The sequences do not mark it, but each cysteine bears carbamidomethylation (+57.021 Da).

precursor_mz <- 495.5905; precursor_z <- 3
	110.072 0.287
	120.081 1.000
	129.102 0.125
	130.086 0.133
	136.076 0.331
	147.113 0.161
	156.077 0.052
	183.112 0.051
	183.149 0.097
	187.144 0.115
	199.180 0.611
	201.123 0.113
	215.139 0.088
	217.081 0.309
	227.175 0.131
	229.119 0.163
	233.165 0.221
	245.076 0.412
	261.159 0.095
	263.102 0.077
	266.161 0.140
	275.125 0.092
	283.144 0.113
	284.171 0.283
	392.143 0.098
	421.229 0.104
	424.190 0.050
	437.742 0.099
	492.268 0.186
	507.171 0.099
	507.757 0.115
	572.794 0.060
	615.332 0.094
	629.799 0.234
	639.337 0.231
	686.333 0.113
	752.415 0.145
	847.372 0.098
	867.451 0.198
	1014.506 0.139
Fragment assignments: 147.113 = y1, 284.171 = y2, 421.229 = y3, 492.268 = y4, 639.337 = y5, 752.415 = y6, 867.451 = y7, 1014.506 = y8, 507.757 = y8²⁺, 629.799 = y10²⁺, 686.333 = y11²⁺, 227.175 = b2, 129.102 = y1-H2O, 130.086 = y1-NH3, 266.161 = y2-H2O, 199.180 = a2, 201.123 = int(LD-CO), 217.081 = int(DE-CO), 229.119 = int(LD), 233.165 = int(LF-CO), 245.076 = int(DE), 261.159 = int(LF), 263.102 = int(FD), 275.125 = int(HH), 392.143 = int(DEF), 507.171 = int(DEFD), 110.072 = immonium H, 120.081 = immonium F
Suggested sequence: ILDEFDLFAHHK
P(correct): 0.99
Modifications: none
Molecular formula: C70H101N17O19
Error: +2.5 ppm
Bond coverage: 10 of 11
Protein match: Origin recognition complex subunit 4 (ORC4, O43929)
Residues: 157-168
Precursor neutral mass: 1483.750 Da
Order not shown by the fragments: D3-E4

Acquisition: Organism(s): Homo sapiens. Experimental condition: strain: LoVo. Fragmentation used: HCD.